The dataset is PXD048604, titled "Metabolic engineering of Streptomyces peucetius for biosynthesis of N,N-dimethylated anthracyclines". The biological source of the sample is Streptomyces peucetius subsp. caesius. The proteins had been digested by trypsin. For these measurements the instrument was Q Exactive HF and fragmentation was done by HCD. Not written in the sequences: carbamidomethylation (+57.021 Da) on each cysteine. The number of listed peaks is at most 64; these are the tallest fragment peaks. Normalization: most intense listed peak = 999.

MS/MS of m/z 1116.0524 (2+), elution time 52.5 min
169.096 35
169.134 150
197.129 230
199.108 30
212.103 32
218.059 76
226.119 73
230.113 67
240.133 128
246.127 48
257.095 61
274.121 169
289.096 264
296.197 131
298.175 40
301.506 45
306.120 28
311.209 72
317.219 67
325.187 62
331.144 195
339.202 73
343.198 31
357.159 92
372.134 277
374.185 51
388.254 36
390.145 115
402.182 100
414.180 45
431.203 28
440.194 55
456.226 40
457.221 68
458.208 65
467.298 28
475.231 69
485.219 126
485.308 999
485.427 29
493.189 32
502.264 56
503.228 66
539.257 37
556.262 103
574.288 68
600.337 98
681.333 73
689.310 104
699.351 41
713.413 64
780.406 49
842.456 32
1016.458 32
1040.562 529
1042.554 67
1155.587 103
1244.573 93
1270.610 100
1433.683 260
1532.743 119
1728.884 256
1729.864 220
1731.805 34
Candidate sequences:
* LCGATPVVYDDPTELDPAGLK - confident, 99%
Modified residues: only the fixed ones
Molecular formula: C98H155N23O34S
Monoisotopic mass: 2230.0828 Da
Explained intensity: 76%
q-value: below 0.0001
Protein match: Succinyldiaminopimelate transaminase (dapC, A0ABY6IBH6)
Taxon: Streptomyces peucetius
Observed mass: 2230.090 Da
Residues the ladder does not order: L1-C2, P6-V7, P12-T13, G19-K21
Explained peaks:
y5 485.308
y10 1040.562
int(CGA) 289.096
y13 1433.683
y16 1728.884
int(PV) 197.129
b3 331.144
b2 274.121
int(PV-CO) 169.134
int(PVV) 296.197
b5-H2O 485.219
y14 1532.743
int(CGAT) 390.145
int(PVVYDD) 689.310
y11 1155.587
int(PTELD) 556.262
b4 402.182
y12 1270.610
y6 600.337
int(CG) 218.059
int(PAG) 226.119
b7-H2O 681.333
int(PAGL) 339.202
a5 475.231
int(PVVYD) 574.288
int(GAT) 230.113
y3 317.219
b5 503.228
y7 713.413
a4 374.185
b8-H2O 780.406
a2 246.127
b7 699.351
int(TPV) 298.175
y4 388.254
int(PA) 169.096
int(GAT-H2O) 212.103
int(VYDD) 493.189
y8 842.456
int(TP) 199.108